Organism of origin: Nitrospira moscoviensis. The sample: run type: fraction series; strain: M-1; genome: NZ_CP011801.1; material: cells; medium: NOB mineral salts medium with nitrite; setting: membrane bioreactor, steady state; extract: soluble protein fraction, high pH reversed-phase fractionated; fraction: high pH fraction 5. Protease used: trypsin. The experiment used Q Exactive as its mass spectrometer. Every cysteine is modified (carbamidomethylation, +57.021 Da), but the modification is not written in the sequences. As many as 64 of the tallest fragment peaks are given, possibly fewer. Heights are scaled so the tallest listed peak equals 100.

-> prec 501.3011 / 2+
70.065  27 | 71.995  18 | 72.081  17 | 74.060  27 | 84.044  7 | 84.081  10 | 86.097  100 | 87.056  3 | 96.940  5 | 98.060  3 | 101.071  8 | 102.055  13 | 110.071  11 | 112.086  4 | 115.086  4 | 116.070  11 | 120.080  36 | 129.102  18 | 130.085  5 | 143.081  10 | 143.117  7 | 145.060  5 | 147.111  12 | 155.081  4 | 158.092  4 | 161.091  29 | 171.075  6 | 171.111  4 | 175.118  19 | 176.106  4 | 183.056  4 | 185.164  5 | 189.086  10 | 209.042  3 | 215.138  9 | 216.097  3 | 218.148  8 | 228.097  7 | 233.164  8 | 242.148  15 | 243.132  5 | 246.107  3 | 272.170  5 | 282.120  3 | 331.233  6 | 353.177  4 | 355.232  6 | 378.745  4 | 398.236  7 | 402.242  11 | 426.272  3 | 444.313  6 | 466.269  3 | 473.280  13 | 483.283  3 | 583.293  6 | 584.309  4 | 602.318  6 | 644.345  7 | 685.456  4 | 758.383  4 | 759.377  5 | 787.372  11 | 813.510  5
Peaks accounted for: 147.111 [y1 +K], 218.148 [y2 +A], 331.233 [y3 +I], 444.313 [y4 +L], 685.456 [y6 +LQ], 378.745 [y7²⁺ +A], 813.510 [y8 +G], 189.086 [b2 +TS], 246.107 [b3 +G], 129.102 [y1-H2O], 130.085 [y1-NH3], 171.075 [b2-H2O], 228.097 [b3-H2O], 74.060 [a1], 161.091 [a2], 216.097 [internal SGA], 242.148 [internal GAL], 355.232 [internal LQL], 84.044 [immonium Q-NH3], 84.081 [immonium K-NH3], 86.097 [immonium L/I], 101.071 [immonium Q]
Putative peptide: TSGALQLIAK, confident, 99%
PTMs: none
Monoisotopic mass: 1000.5917 Da
Bond coverage: 7 of 9
Organism: Nitrospira moscoviensis
Probably co-isolated: RPNTGGFGLEAAGVR, charge 3, m/z 501.27; its peaks: 175.118 [y1], 402.242 [y4], 473.280 [y5], 583.293 [b6], 602.318 [y6]